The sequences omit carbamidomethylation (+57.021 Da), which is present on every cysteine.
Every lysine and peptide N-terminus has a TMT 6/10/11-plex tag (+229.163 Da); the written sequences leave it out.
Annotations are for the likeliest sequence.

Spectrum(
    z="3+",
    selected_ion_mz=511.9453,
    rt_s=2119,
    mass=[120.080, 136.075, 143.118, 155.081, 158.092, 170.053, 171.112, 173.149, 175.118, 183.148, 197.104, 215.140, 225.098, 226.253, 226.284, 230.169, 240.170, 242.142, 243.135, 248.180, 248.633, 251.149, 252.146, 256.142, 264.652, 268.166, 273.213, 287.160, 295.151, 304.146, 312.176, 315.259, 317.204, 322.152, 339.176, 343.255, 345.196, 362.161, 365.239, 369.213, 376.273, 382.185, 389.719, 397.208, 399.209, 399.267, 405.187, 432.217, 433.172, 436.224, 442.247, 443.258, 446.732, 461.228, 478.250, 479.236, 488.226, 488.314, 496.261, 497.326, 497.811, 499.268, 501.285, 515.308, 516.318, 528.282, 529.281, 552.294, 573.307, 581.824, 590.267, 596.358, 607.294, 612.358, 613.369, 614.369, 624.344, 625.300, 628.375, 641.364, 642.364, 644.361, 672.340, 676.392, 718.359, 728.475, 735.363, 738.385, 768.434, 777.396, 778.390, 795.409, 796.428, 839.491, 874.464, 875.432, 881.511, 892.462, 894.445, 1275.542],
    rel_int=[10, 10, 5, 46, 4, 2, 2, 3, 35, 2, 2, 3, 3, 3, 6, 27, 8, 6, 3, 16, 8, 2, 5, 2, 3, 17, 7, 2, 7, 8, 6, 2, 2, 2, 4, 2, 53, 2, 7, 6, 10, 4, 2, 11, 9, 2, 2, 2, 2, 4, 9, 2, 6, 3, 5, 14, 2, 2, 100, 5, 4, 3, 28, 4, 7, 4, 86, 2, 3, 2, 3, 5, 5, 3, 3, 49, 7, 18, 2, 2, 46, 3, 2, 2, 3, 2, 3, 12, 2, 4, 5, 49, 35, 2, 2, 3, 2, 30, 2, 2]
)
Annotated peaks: 175.118 is y1 +R, 312.176 is y2 +H, 399.209 is y3 +S, 496.261 is y4 +P, 248.633 is y4^2, 625.300 is y5 +E, 738.385 is y6 +L, 795.409 is y7 +G, 892.462 is y8 +P, 446.732 is y8^2, 345.196 is b1 +D, 442.247 is b2 +P, 529.281 is b3 +S, 642.364 is b4 +L, 796.428 is b6 +PG, 158.092 is y1-NH3, 295.151 is y2-NH3, 382.185 is y3-NH3, 478.250 is y4-H2O, 479.236 is y4-NH3, 607.294 is y5-H2O, 304.146 is y5-H2O^2, 777.396 is y7-H2O, 778.390 is y7-NH3, 875.432 is y8-NH3, 624.344 is b4-H2O, 317.204 is a1, 501.285 is a3, 614.369 is a4, 143.118 is internal GL-CO, 155.081 is internal PG, 171.112 is internal GL, 197.104 is internal SH-CO, 215.140 is internal LE-CO, 225.098 is internal SH, 243.135 is internal LE, 268.166 is internal LPG, 322.152 is internal PSH, 397.208 is internal PGLE, 230.169 is cleaved tag
What it could be:
1) DPSLPGLEPSHR, probability 0.99
Chemical formula: C64[13C]4H109N18[15N]O21
Precursor mass error: -0.6 ppm
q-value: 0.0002
Protein match: Acyl-CoA dehydrogenase family member 10 (ACAD10, Q6JQN1)
Position in protein: 373-384
Taxon: Homo sapiens
Observed mass: 1532.814 Da

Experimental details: The sample was prepared from Homo sapiens. The sample: strain: SaOS-2; material: osteosarcoma cells; tmt mix: MST4 overexpression and empty vector control, three replicates each. The digest was prepared with trypsin. Spectra from Orbitrap Fusion, fragmentation method HCD.